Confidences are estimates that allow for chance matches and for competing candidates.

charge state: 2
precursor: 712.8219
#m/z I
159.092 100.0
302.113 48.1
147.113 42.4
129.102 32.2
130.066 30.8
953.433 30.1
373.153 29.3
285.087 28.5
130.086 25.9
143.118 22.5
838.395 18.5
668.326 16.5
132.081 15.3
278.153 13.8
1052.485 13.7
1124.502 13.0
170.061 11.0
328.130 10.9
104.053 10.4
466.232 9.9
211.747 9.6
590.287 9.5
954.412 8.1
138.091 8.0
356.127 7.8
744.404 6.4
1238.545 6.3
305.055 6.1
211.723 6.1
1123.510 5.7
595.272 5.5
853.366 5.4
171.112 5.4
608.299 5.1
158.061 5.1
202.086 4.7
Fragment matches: 147.113: y1 +K, 278.153: y2 +M, 466.232: y4 +ST, 595.272: y5 +E, 838.395: y7 +KD, 953.433: y8 +D, 1052.485: y9 +V, 1123.510: y10 +A, 1238.545: y11 +D, 302.113: b2 +WD, 373.153: b3 +A, 129.102: y1-H2O, 130.086: y1-NH3, 143.118: int(AV-CO), 171.112: int(AV), 104.053: immonium M, 159.092: immonium W
Ranked matches:
* WDAVDKDESTMK - near certain
Precursor error: +0.2 ppm | Share of listed intensity explained: 67% | Bonds covered: 9 of 11 | From protein: GTPase Der (der, P50743) | Protein positions: 296-307 | Protein's organism: Bacillus subtilis | Observed mass: 1423.629 Da | Order not fixed by the main ion series: K6-D7, S9-T10

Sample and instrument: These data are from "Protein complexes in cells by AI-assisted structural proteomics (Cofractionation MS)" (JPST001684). The sample was taken from Bacillus subtilis subsp. subtilis str. 168. The protease used was trypsin. The measurements were made on Q Exactive.